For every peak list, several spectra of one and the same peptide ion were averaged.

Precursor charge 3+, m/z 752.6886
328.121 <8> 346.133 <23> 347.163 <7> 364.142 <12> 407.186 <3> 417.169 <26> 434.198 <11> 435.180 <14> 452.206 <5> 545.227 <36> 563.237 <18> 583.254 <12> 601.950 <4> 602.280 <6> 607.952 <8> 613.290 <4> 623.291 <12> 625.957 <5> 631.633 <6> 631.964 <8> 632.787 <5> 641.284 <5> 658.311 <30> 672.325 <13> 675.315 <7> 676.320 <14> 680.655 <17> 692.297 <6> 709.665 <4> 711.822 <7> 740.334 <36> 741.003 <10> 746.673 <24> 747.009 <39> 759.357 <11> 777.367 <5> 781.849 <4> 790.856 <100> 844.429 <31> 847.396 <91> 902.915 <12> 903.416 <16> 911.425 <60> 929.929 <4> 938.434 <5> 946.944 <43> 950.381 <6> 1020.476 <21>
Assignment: ESFAQITGSAVSKEEEEAESK, probability 99%
Elemental formula: C94H150N24O40
Calculated mass: 2255.0441 Da
Bond coverage: 12 of 20
Order taken from the database: S9-A10, S12-K13, E16-K21
Matched peaks:
- y15++, 790.856
- y17++, 911.425
- y18++, 946.944
- precursor-H2O+++ isotope, 747.009
- b5-H2O+, 545.227
- y14++, 740.334
- b6-H2O+, 658.311
- b4-H2O+, 417.169
- precursor-H2O+++, 746.673
- b3-H2O+, 346.133
- y19++, 1020.476
- b5+, 563.237
- y19+++, 680.655
- b6+, 676.320
- b4+, 435.180
- b3+, 364.142
- y10++, 583.254
- b7-H2O+, 759.357
- internal-SFAQ, 434.198
- y18+++ isotope, 631.964
- internal-FAQ, 347.163
- y13++, 711.822
- y18+++, 631.633
- y6+, 692.297
- y8+, 950.381
- y11++, 632.787
- b7+, 777.367
- y20+++, 709.665
- y15-H2O++, 781.849
- a4+, 407.186

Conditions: Species of origin: Zea mays. Fragmented by CID.